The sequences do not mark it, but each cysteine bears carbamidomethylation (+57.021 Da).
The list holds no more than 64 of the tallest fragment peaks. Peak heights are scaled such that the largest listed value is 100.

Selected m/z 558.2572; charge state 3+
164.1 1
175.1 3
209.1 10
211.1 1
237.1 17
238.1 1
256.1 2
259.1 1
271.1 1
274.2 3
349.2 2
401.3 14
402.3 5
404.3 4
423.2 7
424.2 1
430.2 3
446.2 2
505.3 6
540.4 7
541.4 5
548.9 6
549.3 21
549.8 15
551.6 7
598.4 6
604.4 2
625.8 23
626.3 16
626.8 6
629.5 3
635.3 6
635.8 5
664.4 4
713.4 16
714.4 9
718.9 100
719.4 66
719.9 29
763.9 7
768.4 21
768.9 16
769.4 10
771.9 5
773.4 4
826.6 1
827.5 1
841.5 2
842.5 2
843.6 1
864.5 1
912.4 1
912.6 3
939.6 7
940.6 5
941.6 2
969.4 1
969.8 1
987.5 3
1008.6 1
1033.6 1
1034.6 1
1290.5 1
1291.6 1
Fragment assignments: 404.3: y3, 664.4: y5, 625.8: y10++, 718.9: y12++, 768.4: y13++, 237.1: b2, 423.2: b4, 505.3: b9++, 635.3: b11++, 763.9: b13++, 209.1: a2, 424.2: b4 13C
Possible sequences: {"HVGESRPMDMEWAK": "99%"}
Molecular formula: C71H109N21O22S2 | Mass error: +0.0 ppm | Cleavages seen: 6 of 13 | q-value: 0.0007 | Measured neutral mass: 1671.750 Da | Order not fixed by the main ion series: G3-E4, S5-D9, M10-E11, W12-A13

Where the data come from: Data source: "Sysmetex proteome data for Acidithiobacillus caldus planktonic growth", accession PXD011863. The sample was sourced from Acidithiobacillus caldus. Sample details: material: planktonic cells. Proteins were subjected to digestion with trypsin. The peptides were measured on LTQ Orbitrap Elite. Fragment masses are of low resolution, good to about 0.5 m/z.